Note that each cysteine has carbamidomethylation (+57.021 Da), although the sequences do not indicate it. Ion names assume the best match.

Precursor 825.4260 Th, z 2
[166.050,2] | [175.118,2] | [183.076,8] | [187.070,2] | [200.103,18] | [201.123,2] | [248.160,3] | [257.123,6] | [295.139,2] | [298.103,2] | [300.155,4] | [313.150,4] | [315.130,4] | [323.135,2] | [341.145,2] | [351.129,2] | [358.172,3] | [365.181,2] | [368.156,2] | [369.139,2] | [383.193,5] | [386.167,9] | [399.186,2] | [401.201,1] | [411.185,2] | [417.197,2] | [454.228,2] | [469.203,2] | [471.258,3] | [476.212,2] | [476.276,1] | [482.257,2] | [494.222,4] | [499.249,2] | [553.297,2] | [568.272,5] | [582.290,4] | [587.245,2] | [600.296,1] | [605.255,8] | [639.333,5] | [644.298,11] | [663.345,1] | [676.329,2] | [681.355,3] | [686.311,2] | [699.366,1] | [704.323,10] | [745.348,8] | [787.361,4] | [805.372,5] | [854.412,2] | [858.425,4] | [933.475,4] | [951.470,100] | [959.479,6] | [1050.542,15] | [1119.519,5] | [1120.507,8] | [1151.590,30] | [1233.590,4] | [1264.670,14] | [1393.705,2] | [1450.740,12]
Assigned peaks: 183.076 b2-17; 187.070 internal-GE; 200.103 b2; 248.160 y2; 257.123 b3; 295.139 internal-PSQ-18; 300.155 internal-GEI; 313.150 internal-PSQ; 315.130 internal-QGE; 358.172 a4; 368.156 b4-18; 369.139 b4-17; 386.167 b4; 401.201 internal-GEIT; 471.258 a5; 476.212 internal-PSQY; 476.276 y4; 499.249 b5; 582.290 b6-18; 600.296 b6; 605.255 internal-PSQYE; 639.333 y5; 681.355 b7-18; 699.366 b7; 704.323 internal-PSQYEV; 854.412 y7; 933.475 y8-18; 951.470 y8; 1050.542 y9; 1151.590 y10; 1264.670 y11; 1393.705 y12; 1450.740 y13
Peptide matches:
1) AQGEITVPSQYEVTK, near certain
Modified residues: none
Calculated monoisotopic mass: 1648.8308 Da
Mass error: +4.0 ppm
Matched intensity: 73%
Bonds covered: 10 of 14
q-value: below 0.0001
From protein: Large ribosomal subunit protein uL23m (SMACR_00893, A0A8S8ZQH1)
Position in protein: 146-160
Protein's organism: Sordaria macrospora
Neutral mass: 1648.837 Da
Likely also present: LSSELCTLTPEQDR, 2+, precursor 824.90. Ions: 175.118 y1; 201.123 b2; 417.197 b4; 644.298 y5; 745.348 y6; 858.425 y7; 959.479 y8

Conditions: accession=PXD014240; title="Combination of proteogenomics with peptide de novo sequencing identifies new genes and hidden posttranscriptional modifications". Source species: Sordaria macrospora. Recorded for this sample: strain: R19027 (wild type); genotype: wild type; genome: PRJNA391581; material: mycelium; time: 7 days; medium: BMM liquid medium; method: trypsin digestion, pH 8. Protein digestion was performed with trypsin.